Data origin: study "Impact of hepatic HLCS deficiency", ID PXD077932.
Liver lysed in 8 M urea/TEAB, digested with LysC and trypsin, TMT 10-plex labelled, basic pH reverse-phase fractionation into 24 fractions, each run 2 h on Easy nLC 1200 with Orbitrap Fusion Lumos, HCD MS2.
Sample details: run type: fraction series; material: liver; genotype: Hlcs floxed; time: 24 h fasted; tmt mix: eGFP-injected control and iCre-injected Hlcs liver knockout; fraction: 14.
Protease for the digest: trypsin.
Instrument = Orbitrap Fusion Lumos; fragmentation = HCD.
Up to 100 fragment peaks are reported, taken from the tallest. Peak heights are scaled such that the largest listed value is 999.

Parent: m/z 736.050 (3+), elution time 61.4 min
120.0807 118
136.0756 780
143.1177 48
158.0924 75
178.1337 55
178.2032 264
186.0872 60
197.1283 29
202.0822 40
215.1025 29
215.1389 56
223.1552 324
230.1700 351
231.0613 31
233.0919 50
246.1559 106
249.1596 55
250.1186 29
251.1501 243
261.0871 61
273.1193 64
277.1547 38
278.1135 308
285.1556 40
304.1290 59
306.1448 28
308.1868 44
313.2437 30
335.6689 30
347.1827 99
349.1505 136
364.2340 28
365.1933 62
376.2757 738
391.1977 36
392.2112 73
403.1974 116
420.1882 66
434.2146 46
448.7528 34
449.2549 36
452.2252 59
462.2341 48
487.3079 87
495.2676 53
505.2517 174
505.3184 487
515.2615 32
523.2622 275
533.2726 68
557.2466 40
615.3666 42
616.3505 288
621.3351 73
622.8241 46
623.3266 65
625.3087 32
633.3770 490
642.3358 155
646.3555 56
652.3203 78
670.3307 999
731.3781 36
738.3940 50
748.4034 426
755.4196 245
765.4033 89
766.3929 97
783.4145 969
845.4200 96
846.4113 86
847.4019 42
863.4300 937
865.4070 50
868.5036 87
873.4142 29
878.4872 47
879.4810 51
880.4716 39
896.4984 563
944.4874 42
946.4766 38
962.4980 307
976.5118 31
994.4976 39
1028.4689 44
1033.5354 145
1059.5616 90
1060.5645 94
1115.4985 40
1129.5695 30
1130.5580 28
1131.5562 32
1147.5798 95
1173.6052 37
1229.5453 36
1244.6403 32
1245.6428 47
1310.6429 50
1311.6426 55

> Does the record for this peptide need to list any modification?
Affirmative: a TMT 6/10/11-plex tag on K17.

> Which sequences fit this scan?
HINSAFLIYNAVDDQEK(+229.16)
Assignment confidence: 0.99
Close rivals: none in contention

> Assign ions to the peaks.
- F immonium, 120.0807
- Y immonium, 136.0756
- internal NA-CO, 158.0924
- internal NA, 186.0872
- internal NS, 202.0822
- internal VD, 215.1025
- a2, 223.1552
- tag ion, 230.1700
- internal DD, 231.0613
- internal IY-CO, 249.1596
- internal YN-CO, 250.1186
- b2, 251.1501
- internal NSA, 273.1193
- internal IY, 277.1547
- internal YN, 278.1135
- internal NAV, 285.1556
- internal SAF, 306.1448
- y3-H2O(2+), 308.1868
- b6(2+), 335.6689
- b3-H2O, 347.1827
- internal YNA, 349.1505
- b3, 365.1933
- y1, 376.2757
- internal IYN, 391.1977
- b7(2+), 392.2112
- internal NSAF, 420.1882
- b4-H2O, 434.2146
- b8(2+), 448.7528
- b8(2+) 13C, 449.2549
- b4, 452.2252
- internal IYNA, 462.2341
- y2-H2O, 487.3079
- a5, 495.2676
- b5-H2O, 505.2517
- y2, 505.3184
- b5, 523.2622
- y3-H2O, 615.3666
- y3-NH3, 616.3505
- b11(2+), 622.8241
- b11(2+) 13C, 623.3266
- y3, 633.3770
- a6, 642.3358
- b6-H2O, 652.3203
- b6, 670.3307
- y4-NH3, 731.3781
- y4, 748.4034
- a7, 755.4196
- b7-H2O, 765.4033
- b7-NH3, 766.3929
- b7, 783.4145
- y5-H2O, 845.4200
- y5-NH3, 846.4113
- y5, 863.4300
- a8, 868.5036
- b8-H2O, 878.4872
- b8, 896.4984
- y6-H2O, 944.4874
- y6, 962.4980
- y7, 1033.5354
- b9, 1059.5616
- b9 13C, 1060.5645
- y8-H2O, 1129.5695
- y8-NH3, 1130.5580
- y8-NH3 13C, 1131.5562
- y8, 1147.5798
- b10, 1173.6052
- b11, 1244.6403
- b11 13C, 1245.6428
- y9, 1310.6429
- y9 13C, 1311.6426

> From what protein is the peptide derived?
Acetyl-coenzyme A thioesterase (Acot12, Q9DBK0), residues 281 to 297.

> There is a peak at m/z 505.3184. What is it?
Ion: y2. m/z: 505.3184. Corresponds to the last 2 residues (EK), charge 1+.

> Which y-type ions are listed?
y1, y2, y3, y4, y5, y6, y7, y8 and y9.